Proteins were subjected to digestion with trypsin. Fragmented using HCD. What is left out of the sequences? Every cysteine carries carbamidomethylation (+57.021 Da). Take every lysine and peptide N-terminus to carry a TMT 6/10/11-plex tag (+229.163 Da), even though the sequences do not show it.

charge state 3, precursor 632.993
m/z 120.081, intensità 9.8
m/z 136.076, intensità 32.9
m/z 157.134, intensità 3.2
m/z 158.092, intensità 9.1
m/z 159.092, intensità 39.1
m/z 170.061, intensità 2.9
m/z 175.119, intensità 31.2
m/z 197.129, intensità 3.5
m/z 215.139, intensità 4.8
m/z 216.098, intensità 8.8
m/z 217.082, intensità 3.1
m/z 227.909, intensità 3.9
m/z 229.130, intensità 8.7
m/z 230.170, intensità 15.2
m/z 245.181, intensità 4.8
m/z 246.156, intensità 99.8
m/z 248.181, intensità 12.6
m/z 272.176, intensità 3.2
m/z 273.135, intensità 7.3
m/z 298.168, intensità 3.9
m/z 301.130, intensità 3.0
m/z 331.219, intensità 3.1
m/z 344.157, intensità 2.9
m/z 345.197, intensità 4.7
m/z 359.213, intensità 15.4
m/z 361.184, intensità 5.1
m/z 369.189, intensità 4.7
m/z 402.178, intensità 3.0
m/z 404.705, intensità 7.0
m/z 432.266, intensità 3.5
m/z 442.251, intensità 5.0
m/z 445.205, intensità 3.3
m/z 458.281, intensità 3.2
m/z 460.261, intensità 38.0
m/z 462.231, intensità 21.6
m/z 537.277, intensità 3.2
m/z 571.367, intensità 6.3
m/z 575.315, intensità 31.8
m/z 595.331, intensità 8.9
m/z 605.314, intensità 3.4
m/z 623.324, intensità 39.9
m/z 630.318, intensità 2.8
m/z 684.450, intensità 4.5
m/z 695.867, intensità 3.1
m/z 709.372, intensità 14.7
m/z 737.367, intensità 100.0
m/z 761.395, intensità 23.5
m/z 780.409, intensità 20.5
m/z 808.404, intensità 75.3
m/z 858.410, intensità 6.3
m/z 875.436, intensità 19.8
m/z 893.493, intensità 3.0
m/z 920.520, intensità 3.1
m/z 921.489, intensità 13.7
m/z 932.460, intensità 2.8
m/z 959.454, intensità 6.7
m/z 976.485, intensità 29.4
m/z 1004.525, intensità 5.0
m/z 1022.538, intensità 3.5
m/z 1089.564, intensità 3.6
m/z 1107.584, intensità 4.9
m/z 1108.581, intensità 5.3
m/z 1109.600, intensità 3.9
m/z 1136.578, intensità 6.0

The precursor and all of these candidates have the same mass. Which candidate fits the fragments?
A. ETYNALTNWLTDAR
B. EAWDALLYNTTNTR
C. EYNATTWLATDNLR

A
Compare the matched b and y ions: 17 for A, 2 for B and 4 for C.

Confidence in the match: 0.99
Fragment matches:
175.119 → y(1)
246.156 → y(2)
361.184 → y(3)
462.231 → y(4)
575.315 → y(5)
761.395 → y(6)
875.436 → y(7)
976.485 → y(8)
1089.564 → y(9)
359.213 → b(1)
460.261 → b(2)
623.324 → b(3)
737.367 → b(4)
808.404 → b(5)
921.489 → b(6)
1022.538 → b(7)
1136.578 → b(8)
158.092 → y(1)-NH3
229.130 → y(2)-NH3
344.157 → y(3)-NH3
445.205 → y(4)-NH3
858.410 → y(7)-NH3
959.454 → y(8)-NH3
442.251 → b(2)-H2O
605.314 → b(3)-H2O
1004.525 → b(7)-H2O
331.219 → a(1)
432.266 → a(2)
595.331 → a(3)
709.372 → a(4)
780.409 → a(5)
893.493 → a(6)
1108.581 → a(8)
197.129 → internal-LT-H2O
215.139 → internal-LT
216.098 → internal-TN
217.082 → internal-TD
273.135 → internal-NW-CO
301.130 → internal-NW
402.178 → internal-TNW
136.076 → imm. Y
159.092 → imm. W
230.170 → intact tag